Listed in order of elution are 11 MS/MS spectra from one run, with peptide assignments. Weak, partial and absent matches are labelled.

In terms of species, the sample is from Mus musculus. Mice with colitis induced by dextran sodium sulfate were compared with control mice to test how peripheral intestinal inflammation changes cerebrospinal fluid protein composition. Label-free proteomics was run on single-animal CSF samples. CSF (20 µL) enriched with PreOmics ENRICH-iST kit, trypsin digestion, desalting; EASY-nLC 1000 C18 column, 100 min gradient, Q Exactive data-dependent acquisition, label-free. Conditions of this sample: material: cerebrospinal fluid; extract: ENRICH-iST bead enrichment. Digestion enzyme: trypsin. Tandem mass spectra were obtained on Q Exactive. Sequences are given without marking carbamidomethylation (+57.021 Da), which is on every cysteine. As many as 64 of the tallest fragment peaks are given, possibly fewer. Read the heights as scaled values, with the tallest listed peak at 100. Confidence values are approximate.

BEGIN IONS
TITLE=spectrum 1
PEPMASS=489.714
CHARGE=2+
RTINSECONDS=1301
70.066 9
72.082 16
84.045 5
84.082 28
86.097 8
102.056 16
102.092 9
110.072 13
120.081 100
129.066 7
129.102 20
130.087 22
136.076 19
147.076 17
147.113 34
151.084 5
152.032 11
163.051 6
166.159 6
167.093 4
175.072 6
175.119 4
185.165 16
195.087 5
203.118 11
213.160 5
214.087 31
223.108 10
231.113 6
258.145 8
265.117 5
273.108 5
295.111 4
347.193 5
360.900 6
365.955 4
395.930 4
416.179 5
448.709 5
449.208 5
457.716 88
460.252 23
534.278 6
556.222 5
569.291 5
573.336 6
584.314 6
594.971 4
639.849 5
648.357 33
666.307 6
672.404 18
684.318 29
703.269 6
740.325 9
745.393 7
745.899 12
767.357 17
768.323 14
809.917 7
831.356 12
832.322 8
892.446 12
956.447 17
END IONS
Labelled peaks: -
Top candidate: none found

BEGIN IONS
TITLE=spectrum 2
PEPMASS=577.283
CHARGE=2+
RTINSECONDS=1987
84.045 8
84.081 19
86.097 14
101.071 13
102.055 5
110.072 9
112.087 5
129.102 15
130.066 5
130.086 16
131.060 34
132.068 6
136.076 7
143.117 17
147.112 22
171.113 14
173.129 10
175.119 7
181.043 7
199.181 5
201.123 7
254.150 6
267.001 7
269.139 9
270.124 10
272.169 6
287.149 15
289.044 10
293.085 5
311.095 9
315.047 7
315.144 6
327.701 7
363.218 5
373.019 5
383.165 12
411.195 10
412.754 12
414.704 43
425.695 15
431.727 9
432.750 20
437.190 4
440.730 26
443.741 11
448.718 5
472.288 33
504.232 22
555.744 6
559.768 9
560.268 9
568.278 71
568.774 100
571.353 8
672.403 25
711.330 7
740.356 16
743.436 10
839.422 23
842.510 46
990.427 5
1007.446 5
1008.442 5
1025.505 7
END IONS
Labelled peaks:
147.112: y(1)
740.356: y(7)
839.422: y(8)
1025.505: y(9)
315.144: b(2)
1007.446: b(9)
129.102: y(1)-H2O
130.086: y(1)-NH3
990.427: b(9)-NH3
101.071: a(1)
287.149: a(2)
568.278: precursor-H2O++
568.774: precursor-NH3++
84.045: imm Q-NH3
84.081: imm K-NH3
1008.442: b(9) 13C
Top candidate: QWVNTVAGEK with a sodium ion in place of a proton (+21.982 Da); the site is not settled
Reliability: about even, 40%

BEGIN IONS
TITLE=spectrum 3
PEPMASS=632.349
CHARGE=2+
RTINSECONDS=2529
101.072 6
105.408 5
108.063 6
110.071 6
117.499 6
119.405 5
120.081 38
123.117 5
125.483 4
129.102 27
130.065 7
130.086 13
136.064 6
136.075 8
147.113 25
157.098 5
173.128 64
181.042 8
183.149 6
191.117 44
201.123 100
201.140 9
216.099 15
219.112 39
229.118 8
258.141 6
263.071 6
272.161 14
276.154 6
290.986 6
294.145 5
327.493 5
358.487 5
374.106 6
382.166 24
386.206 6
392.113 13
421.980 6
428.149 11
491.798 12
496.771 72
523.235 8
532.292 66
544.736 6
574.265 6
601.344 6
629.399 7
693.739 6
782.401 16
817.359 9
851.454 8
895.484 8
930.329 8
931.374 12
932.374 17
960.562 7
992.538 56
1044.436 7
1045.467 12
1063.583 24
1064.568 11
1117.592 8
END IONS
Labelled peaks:
147.113: y(1)
782.401: y(7)
895.484: y(8)
992.538: y(9)
496.771: y(9)++
1063.583: y(10)
532.292: y(10)++
201.123: b(2)
272.161: b(3)
1117.592: b(11)
129.102: y(1)-H2O
130.086: y(1)-NH3
173.128: a(2)
157.098: int(VG)
101.072: imm Q
Top candidate: SLAPLTVGVQEK + a sodium ion in place of a proton (+21.982 Da) (site open)
Reliability: about even, 40%

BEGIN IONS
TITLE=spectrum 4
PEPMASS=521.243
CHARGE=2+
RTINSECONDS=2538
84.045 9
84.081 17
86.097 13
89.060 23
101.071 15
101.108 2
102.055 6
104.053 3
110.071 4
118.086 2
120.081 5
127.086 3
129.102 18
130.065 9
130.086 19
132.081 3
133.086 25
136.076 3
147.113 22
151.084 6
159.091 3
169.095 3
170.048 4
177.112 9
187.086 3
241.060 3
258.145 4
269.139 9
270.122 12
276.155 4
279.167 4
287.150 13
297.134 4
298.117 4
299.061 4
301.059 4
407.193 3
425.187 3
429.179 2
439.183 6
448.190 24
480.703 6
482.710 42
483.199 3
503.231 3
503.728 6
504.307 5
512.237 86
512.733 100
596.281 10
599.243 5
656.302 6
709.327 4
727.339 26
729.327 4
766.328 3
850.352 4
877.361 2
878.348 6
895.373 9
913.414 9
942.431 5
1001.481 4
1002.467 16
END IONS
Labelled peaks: -
Top candidate: no reliable match

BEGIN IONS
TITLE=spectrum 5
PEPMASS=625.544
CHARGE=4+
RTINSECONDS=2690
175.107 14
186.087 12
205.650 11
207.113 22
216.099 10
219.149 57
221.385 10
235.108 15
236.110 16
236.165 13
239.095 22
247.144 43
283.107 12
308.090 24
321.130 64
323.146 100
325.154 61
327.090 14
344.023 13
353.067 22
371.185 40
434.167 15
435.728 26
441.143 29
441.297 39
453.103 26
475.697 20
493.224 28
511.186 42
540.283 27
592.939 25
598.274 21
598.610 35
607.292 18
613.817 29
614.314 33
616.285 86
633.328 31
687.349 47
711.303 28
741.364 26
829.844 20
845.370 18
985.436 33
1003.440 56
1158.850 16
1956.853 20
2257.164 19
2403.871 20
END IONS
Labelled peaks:
711.303: y(7)
741.364: b(6)
371.185: b(6)++
540.283: b(9)++
613.817: b(10)++
687.349: b(11)++
1956.853: y(18)-NH3
614.314: b(10)++ 13C
Top candidate: RRDPTDPQLFFPTSEGGEM(+15.99)SSK with an M+1 precursor
Reliability: about even, 60%

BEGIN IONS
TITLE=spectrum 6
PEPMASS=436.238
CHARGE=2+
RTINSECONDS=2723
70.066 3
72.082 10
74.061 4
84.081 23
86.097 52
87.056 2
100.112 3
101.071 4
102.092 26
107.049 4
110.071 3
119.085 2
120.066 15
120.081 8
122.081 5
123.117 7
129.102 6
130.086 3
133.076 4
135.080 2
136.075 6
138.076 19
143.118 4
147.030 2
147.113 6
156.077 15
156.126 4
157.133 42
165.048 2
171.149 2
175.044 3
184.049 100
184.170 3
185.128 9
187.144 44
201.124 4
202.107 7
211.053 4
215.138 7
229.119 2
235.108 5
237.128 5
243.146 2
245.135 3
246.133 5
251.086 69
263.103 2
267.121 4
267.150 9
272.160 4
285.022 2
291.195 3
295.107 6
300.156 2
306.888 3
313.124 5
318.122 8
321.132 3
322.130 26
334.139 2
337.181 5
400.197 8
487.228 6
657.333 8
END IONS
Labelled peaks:
156.077: y(1)
400.197: y(3)
487.228: y(4)
657.333: y(6)
215.138: b(2)
272.160: b(3)
74.061: a(1)
187.144: a(2)
70.066: imm P
86.097: imm L/I
110.071: imm H
120.081: imm F
Top candidate: TLGISPFH
Reliability: about even, 50%

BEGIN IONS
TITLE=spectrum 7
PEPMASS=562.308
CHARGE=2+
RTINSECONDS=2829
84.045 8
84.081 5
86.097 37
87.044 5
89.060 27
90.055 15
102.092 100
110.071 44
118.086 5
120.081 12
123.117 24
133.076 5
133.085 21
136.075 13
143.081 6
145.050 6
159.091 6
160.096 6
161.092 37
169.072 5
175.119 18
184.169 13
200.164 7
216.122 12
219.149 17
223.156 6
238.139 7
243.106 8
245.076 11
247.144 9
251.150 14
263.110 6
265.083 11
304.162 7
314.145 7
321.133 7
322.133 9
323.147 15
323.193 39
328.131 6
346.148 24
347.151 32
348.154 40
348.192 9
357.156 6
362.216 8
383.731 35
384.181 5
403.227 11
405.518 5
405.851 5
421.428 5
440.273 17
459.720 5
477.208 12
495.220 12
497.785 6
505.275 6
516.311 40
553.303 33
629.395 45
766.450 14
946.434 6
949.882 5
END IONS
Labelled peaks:
175.119: y(1)
304.162: y(2)
403.227: y(3)
516.311: y(4)
629.395: y(5)
766.450: y(6)
383.731: y(6)++
440.273: y(7)++
497.785: y(8)++
245.076: b(2)
495.220: b(4)
477.208: b(4)-H2O
553.303: precursor-H2O++
84.045: imm E-H2O
86.097: imm L/I
110.071: imm H
Top candidate: EDLHLLVER
Reliability: almost certain, 99%
Mods: none | Share of listed intensity explained: 35% | Cleavage: one end was not made by the enzyme

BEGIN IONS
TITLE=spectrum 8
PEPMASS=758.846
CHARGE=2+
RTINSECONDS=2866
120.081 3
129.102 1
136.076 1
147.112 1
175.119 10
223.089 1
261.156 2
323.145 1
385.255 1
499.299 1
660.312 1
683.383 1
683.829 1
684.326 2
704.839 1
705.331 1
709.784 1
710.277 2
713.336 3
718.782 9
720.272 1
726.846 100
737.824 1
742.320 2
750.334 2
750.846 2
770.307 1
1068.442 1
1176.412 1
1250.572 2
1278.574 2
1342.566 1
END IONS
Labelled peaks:
175.119: y(1)
385.255: y(3)
499.299: y(4)
770.307: b(7)
1342.566: b(12)
683.383: y(6)-CH4SO
1068.442: b(10)-CH4SO
1278.574: b(12)-CH4SO
742.320: a(7)
726.846: precursor-CH4SO++
750.334: precursor-NH3++
120.081: imm F
136.076: imm Y
Top candidate: YGPFGPEM(+15.99)TNPLR + a sodium ion in place of a proton (+21.982 Da) (site open)
Reliability: about even, 40%

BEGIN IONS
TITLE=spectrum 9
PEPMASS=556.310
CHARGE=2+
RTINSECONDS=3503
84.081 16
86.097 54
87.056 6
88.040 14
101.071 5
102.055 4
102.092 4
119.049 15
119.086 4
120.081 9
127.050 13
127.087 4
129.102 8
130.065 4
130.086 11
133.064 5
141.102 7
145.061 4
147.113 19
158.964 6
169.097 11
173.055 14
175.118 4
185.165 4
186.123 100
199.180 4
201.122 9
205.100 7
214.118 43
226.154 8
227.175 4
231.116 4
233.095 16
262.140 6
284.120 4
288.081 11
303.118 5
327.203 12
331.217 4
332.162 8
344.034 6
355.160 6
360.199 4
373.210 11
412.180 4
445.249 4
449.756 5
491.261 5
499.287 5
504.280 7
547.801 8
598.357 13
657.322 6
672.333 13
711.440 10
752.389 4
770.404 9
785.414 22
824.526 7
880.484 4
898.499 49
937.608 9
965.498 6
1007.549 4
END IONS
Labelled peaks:
147.113: y(1)
284.120: y(2)
412.180: y(3)
672.333: y(5)
785.414: y(6)
898.499: y(7)
449.756: y(7)++
499.287: y(8)++
214.118: b(2)
327.203: b(3)
965.498: b(8)
129.102: y(1)-H2O
130.086: y(1)-NH3
880.484: y(7)-H2O
87.056: a(1)
186.123: a(2)
547.801: precursor-NH3++
199.180: int(LL-CO)
227.175: int(LL)
84.081: imm K-NH3
86.097: imm L/I
101.071: imm Q
120.081: imm F
Top candidate: NVLLFLQDK + a sodium ion in place of a proton (+21.982 Da) (site open)
Reliability: highly likely, 90%

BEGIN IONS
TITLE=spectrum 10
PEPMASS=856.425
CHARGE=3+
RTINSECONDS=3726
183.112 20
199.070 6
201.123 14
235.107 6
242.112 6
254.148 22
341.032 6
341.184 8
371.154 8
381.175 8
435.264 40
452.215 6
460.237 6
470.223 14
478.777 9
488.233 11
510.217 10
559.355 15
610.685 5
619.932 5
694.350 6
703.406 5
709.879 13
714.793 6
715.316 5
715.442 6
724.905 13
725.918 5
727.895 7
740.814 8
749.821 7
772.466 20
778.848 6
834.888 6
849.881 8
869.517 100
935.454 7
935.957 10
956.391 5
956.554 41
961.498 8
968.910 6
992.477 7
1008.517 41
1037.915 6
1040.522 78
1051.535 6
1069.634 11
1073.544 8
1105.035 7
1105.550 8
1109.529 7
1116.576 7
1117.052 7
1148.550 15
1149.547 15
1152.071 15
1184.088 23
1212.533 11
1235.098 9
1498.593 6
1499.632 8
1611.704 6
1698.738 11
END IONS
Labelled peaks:
559.355: y(5)
715.442: y(7)
772.466: y(8)
869.517: y(9)
435.264: y(9)++
956.554: y(10)
478.777: y(10)++
1069.634: y(11)
935.454: y(19)++
1040.522: y(21)++
1105.035: y(22)++
1148.550: y(23)++
1184.088: y(24)++
201.123: b(2)
488.233: b(5)
1611.704: b(16)
1698.738: b(17)
1008.517: y(21)-CH4SO++
1152.071: y(24)-CH4SO++
183.112: b(2)-H2O
254.148: b(3)-H2O
341.184: b(4)-H2O
470.223: b(5)-H2O
460.237: a(5)
242.112: int(SPG)
935.957: y(19)++ 13C
Top candidate: VTASEPLETM(+15.99)GSEGALSPGGVASLLR with a sodium ion in place of a proton (+21.982 Da) (unlocalised)
Reliability: about even, 40%

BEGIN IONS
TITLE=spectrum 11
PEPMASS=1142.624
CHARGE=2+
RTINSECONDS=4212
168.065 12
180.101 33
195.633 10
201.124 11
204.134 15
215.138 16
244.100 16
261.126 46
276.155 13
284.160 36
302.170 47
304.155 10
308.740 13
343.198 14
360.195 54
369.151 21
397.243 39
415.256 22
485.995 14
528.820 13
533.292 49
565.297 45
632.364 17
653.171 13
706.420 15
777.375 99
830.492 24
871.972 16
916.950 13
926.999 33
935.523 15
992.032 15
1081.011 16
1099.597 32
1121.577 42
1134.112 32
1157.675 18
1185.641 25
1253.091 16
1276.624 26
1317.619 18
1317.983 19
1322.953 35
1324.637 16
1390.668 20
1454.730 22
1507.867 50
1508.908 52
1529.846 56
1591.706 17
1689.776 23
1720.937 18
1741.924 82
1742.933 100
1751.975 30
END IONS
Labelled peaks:
204.134: y(2)
533.292: y(5)
632.364: y(6)
830.492: y(8)
1099.597: y(11)
1507.867: y(15)
1741.924: y(17)
992.032: y(19)++
201.124: b(2)
302.170: b(3)
415.256: b(4)
777.375: b(7)
1185.641: b(11)
1454.730: b(14)
1751.975: b(17)
926.999: y(18)-NH3++
284.160: b(3)-H2O
397.243: b(4)-H2O
1134.112: precursor-NH3++
215.138: int(LT)
343.198: int(TIQ)
1742.933: y(17) 13C
Top candidate: SLTIQPDPIVVPGDVVVSLEGK with a sodium ion in place of a proton (+21.982 Da) (unlocalised)
Reliability: about even, 40%